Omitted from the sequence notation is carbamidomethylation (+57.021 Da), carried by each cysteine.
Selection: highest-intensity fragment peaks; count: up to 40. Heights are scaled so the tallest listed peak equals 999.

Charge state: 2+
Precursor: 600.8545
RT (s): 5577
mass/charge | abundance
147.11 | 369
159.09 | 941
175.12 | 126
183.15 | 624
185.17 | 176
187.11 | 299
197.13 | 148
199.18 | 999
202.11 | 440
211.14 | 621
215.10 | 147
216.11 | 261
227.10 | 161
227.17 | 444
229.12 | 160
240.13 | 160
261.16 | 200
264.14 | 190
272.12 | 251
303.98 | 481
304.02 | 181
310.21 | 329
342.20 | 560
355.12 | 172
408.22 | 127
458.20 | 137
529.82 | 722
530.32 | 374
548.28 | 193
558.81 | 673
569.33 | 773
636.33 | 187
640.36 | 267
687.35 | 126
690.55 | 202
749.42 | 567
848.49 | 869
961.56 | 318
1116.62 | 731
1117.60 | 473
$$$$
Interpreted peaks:
y7+ 848.49
y9++ 529.82
y6+ 749.42
int. VLE 342.20
y1+ 147.11
int. PLV 310.21
y8+ 961.56
y2+ 261.16
y5+ 636.33
b3+ 240.13
y3+ 408.22
Candidates, best first:
* AAPLVLEVFNK (99%)
Mods: none; Monoisotopic mass: 1199.6914 Da; Matched intensity: 29%; Protein: Zinc finger protein 592 (ZNF592, F1N5U2); Position in protein: 555-565; Organism: Bos taurus; Observed mass: 1199.694 Da; Stretches of unproven order: E7-V8

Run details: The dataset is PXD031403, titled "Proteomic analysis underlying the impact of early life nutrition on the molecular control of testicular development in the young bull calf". The sample under study is from Bos taurus. Conditions of this sample: material: testes parenchyma. Enzyme: trypsin. MS instrument: Q Exactive | fragmentation: HCD.